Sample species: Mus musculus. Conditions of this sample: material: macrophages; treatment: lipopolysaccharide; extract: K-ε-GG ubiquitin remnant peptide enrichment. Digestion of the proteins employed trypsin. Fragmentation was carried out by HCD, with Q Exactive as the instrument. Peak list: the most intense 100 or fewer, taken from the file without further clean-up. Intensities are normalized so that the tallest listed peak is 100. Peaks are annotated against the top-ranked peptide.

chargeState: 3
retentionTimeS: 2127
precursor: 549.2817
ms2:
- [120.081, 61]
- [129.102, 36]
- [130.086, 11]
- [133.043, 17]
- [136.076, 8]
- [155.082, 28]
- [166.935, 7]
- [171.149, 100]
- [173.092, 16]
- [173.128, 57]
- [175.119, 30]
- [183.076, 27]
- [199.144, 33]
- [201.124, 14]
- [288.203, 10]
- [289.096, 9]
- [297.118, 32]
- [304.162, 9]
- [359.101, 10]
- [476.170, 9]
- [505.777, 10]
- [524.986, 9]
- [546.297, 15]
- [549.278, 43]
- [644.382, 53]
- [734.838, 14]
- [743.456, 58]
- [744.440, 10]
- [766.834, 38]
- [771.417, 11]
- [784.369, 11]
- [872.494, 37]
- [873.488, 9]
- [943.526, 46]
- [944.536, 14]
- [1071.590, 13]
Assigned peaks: y1 = 175.119, y2 = 288.203, y4 = 644.382, y5 = 743.456, y6 = 872.494, y7 = 943.526, y8 = 1071.590, b2 = 199.144, a2 = 171.149, int. C[Carbamidomethyl]Q = 289.096, C(cam) immonium = 133.043, y7 iso1 = 944.536
Best match: VVESC[Carbamidomethyl]QAEVNK[GG]LR (very strong)
Mods: carbamidomethylation on C5 and a diglycine remnant of ubiquitin on K11 | Theoretical neutral mass: 1644.8254 Da | Precursor error: -1.3 ppm | Backbone bonds with an ion: 8 of 12 | Protein: BRISC complex subunit Abraxas 2 (Abraxas2, Q3TCJ1) | Location: 233-245 | Protein's organism: Mus musculus | Residues the ladder does not order: E3-C5, N10-K11